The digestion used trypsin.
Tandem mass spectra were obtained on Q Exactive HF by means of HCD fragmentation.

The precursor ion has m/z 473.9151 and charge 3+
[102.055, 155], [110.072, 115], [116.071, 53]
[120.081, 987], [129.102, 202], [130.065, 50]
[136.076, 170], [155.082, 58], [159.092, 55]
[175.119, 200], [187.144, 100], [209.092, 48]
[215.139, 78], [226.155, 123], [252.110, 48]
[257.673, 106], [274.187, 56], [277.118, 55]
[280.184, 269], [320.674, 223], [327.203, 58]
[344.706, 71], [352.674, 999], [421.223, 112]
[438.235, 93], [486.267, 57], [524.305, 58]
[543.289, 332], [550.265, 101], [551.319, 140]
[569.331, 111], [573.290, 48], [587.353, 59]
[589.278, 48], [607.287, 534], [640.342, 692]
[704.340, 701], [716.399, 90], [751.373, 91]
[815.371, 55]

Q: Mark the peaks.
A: immonium E (102.055); immonium F (120.081); internal PG (155.082); y1 (175.119); internal TL-CO (187.144); internal TL (215.139); b2 (226.155); y2 (274.187); internal FE (277.118); y6-CH4SO++ (320.674); b3 (327.203); y6++ (352.674); y3 (421.223); y4-CH4SO (486.267); y5-CH4SO (543.289); y4 (550.265); b5 (587.353); y5-H2O (589.278); y5 (607.287); y6-CH4SO (640.342); y6 (704.340); b6 (716.399); y7-H2O (815.371)

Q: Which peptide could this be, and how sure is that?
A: PKTLFEPGEM(ox)VR
Assignment confidence: near certain

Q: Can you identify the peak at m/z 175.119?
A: m/z 175.119 is identified as y1, representing the last residue (R), charge 1+.

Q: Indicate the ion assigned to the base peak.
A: m/z 352.674 is labelled y6++, which refers to the last 6 residues (PGEMVR), charge 2+.